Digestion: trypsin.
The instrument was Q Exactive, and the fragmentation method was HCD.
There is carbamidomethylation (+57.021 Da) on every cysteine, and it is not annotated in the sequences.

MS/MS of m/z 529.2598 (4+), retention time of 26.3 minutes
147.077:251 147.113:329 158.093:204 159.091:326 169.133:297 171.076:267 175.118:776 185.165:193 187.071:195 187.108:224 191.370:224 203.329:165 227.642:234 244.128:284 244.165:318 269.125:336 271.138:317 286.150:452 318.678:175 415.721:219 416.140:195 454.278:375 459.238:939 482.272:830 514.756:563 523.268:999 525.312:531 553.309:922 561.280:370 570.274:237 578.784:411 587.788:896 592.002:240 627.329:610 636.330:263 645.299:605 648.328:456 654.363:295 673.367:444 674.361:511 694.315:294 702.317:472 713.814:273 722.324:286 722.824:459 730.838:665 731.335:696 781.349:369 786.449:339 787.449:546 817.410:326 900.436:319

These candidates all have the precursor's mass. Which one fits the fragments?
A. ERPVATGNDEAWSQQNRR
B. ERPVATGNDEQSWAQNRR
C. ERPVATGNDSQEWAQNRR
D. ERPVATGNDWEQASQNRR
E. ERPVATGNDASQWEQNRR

B fits best. Matched b and y ions per candidate: 11 for A, 13 for B, 11 for C, 10 for D and 10 for E.

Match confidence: 99%
Fragment matches: 158.093 y_1-NH3; 159.091 W immonium; 175.118 y_1; 269.125 b_2-NH3; 286.150 b_2; 318.678 b_6-H2O²⁺; 415.721 y_6²⁺; 416.140 internal GNDE; 454.278 a_4; 459.238 y_7²⁺; 482.272 b_4; 514.756 y_8-NH3²⁺; 523.268 y_8²⁺; 525.312 a_5; 553.309 b_5; 578.784 y_9-H2O²⁺; 587.788 y_9²⁺; 627.329 y_5-NH3; 645.299 y_10²⁺; 654.363 b_6; 702.317 y_11²⁺; 722.324 y_12-NH3²⁺; 722.824 y_12-NH3²⁺+i; 730.838 y_12²⁺; 731.335 y_12²⁺+i; 781.349 y_13²⁺; 900.436 y_7-NH3